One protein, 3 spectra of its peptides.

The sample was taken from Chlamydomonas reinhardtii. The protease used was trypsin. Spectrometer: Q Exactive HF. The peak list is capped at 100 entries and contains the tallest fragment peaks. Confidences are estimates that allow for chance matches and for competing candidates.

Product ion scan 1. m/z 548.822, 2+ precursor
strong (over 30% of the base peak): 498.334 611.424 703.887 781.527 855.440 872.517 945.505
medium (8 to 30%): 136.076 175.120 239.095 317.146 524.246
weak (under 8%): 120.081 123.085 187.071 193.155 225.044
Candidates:
1. DAEGLLPLLR - very strong
Assigned peaks:
- 781.53: y7+
- 611.42: y5+
- 498.33: y4+
- 175.12: y1+
- 187.07: b2+

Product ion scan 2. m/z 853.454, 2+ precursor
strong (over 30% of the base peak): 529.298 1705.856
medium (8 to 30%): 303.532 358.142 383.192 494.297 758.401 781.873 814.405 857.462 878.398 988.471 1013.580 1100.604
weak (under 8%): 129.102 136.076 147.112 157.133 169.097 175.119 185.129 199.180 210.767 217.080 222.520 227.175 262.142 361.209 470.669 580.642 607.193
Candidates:
1. LLDTYSGVVGTAPAVDK - very strong
Assigned peaks:
- 529.30: y5+
- 1013.58: y11+
- 1100.60: y12+
- 857.46: y9+
- 758.40: y8+
- 383.19: int. PAVD
- 199.18: a2+
- 361.21: y3+
- 227.18: b2+
- 262.14: y2+
- 129.10: y1-H2O+
- 147.11: y1+
- 136.08: Y immonium

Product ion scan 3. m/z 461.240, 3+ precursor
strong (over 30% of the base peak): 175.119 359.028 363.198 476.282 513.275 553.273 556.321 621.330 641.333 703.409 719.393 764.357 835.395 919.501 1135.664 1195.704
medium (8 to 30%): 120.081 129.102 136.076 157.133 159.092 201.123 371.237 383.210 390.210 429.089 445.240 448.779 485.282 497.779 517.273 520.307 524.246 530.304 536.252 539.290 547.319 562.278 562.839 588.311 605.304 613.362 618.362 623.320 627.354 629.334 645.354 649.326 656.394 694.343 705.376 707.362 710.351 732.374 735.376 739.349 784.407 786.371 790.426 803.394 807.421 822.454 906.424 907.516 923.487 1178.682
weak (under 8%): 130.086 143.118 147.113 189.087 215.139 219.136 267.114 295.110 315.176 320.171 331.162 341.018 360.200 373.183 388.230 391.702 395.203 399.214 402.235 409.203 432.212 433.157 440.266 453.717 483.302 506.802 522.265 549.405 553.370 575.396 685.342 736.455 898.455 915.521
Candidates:
1. YRESLDAALSTR - very strong
Assigned peaks:
- 764.36: b6+
- 476.28: y4+
- 621.33: a5+
- 835.40: b7+
- 363.20: y3+
- 175.12: y1+
- 536.25: b4+
- 547.32: y5+
- 136.08: Y immonium
- 906.42: b8+
- 618.36: y6+
- 649.33: b5+
- 320.17: b2+
- 453.72: b8++
- 373.18: int. RES
Likely co-fragmented peptide: NRIEQWYQSR (3+), giving y3+ 390.21, b4+ 513.28, y4+ 553.27, b5+ 641.33, y5+ 739.35

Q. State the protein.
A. U3 small nucleolar RNA-associated protein 15 C-terminal domain-containing protein (CHLRE_03g196850v5, A0A2K3DYQ4).

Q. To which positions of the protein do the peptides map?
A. YRESLDAALSTR (401-412), DAEGLLPLLR (438-447), LLDTYSGVVGTAPAVDK (469-485).

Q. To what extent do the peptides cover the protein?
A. The protein has 524 residues and they cover 39 of them (7%).